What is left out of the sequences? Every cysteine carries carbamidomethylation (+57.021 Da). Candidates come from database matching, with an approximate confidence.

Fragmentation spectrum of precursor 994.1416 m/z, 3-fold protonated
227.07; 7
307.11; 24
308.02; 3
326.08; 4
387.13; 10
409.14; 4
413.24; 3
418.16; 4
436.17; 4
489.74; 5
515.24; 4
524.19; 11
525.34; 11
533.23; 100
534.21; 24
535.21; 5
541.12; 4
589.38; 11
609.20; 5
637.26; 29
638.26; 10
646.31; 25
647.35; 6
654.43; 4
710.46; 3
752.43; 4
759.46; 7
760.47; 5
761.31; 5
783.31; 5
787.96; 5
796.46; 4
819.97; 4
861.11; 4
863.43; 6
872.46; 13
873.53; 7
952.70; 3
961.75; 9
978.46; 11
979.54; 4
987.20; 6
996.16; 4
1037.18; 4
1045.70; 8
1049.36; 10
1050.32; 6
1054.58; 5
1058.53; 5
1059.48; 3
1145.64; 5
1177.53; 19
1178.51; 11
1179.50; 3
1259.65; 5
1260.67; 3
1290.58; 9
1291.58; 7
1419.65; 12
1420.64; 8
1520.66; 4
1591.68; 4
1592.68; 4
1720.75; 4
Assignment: DGVHDIPEDAQLETAEN(+0.98)SSVIIIPECK (0.55); alternatively DGVHDIPEDAQLETAENSSVIIIPECK as its M+1 isotope (0.40)
Organism: Homo sapiens
Labelled peaks for the leading candidate:
227.07; 7 [none]
307.11; 24 [y2]
308.02; 3 [none]
326.08; 4 [none]
387.13; 10 [none]
409.14; 4 [b4]
413.24; 3 [none]
418.16; 4 [y3-H2O]
436.17; 4 [y3]
489.74; 5 [b9^2+]
515.24; 4 [y4-H2O]
524.19; 11 [b5]
525.34; 11 [b10^2+]
533.23; 100 [y4]
534.21; 24 [y4 13C]
535.21; 5 [none]
541.12; 4 [none]
589.38; 11 [b11^2+]
609.20; 5 [none]
637.26; 29 [b6]
638.26; 10 [b6 13C]
646.31; 25 [y5]
647.35; 6 [y5 13C]
654.43; 4 [none]
710.46; 3 [b13^2+]
752.43; 4 [none]
759.46; 7 [y6]
760.47; 5 [none]
761.31; 5 [none]
783.31; 5 [none]
787.96; 5 [none]
796.46; 4 [b15^2+]
819.97; 4 [none]
861.11; 4 [b16^2+]
863.43; 6 [b8]
872.46; 13 [y7]
873.53; 7 [y7 13C]
952.70; 3 [none]
961.75; 9 [b18^2+]
978.46; 11 [b9]
979.54; 4 [b9 13C]
987.20; 6 [none]
996.16; 4 [none]
1037.18; 4 [none]
1045.70; 8 [none]
1049.36; 10 [b10]
1050.32; 6 [b10 13C]
1054.58; 5 [none]
1058.53; 5 [y9]
1059.48; 3 [none]
1145.64; 5 [y10]
1177.53; 19 [b11]
1178.51; 11 [b11 13C]
1179.50; 3 [none]
1259.65; 5 [none]
1260.67; 3 [none]
1290.58; 9 [b12]
1291.58; 7 [b12 13C]
1419.65; 12 [b13]
1420.64; 8 [b13 13C]
1520.66; 4 [b14]
1591.68; 4 [b15]
1592.68; 4 [b15 13C]
1720.75; 4 [b16]

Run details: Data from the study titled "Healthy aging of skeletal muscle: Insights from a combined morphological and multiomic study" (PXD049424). Sampled organism(s): Homo sapiens. Experimental condition: material: skeletal muscle biopsy; clinical group: healthy (no neuromuscular disorder); extract: whole tissue protein lysate, tryptic digest. enzyme=trypsin. Fragmentation: HCD; instrument: Orbitrap Fusion Lumos. Fragment m/z values are accurate only to about 0.5.